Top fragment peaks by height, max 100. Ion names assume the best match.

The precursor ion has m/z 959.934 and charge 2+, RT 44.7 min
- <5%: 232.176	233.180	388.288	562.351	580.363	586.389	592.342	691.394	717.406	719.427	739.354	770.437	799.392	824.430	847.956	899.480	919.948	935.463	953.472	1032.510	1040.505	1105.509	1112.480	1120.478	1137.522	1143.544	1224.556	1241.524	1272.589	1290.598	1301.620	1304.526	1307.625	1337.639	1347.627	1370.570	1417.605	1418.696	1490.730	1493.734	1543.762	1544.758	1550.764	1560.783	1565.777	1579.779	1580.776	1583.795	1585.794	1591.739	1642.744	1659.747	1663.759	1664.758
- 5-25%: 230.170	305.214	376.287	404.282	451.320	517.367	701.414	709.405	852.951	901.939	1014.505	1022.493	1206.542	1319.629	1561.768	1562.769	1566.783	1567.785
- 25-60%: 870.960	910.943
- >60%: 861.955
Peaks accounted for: y1 +K(tmtpro) 451.32; y2 +E 580.36; y3 +E 709.41; y4 +D 824.43; y5 +E 953.47; y6 +S(ph) 1120.48; b1 +(tmtpro)-V 404.28; b2 +L 517.37; b4 +S(ph)D 799.39; y2-H2O 562.35; y3-H2O 691.39; y5-H2O 935.46; y6-H3PO4 1022.49; y7-H3PO4 1137.52; y8-H3PO4 1304.53; y9-H3PO4 1417.61; b3-H3PO4 586.39; b4-H3PO4 701.41; b7-H3PO4 1112.48; b8-H3PO4 1241.52; b9-H3PO4 1370.57; a1 376.29; prec-H3PO4++ 910.94; intact tag 305.21
Sequence: (tmtpro)-VLS(ph)DS(ph)EDEEK(tmtpro)
Confidence in the match: secure, 99%
Chemical formula: C62[13C]14H127N13[15N]4O35P2
Calculated monoisotopic mass: 1917.8507 Da
Explained intensity: 38%
Bonds covered: 8 of 9
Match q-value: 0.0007

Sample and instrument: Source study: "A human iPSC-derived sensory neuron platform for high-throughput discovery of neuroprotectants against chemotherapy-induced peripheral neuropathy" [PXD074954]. Biological source: Homo sapiens. Conditions of this sample: run type: fraction series; extract: Fe-NTA phosphopeptide enrichment; fraction: 19. Digestion enzyme: trypsin. These are HCD spectra acquired on Orbitrap Ascend.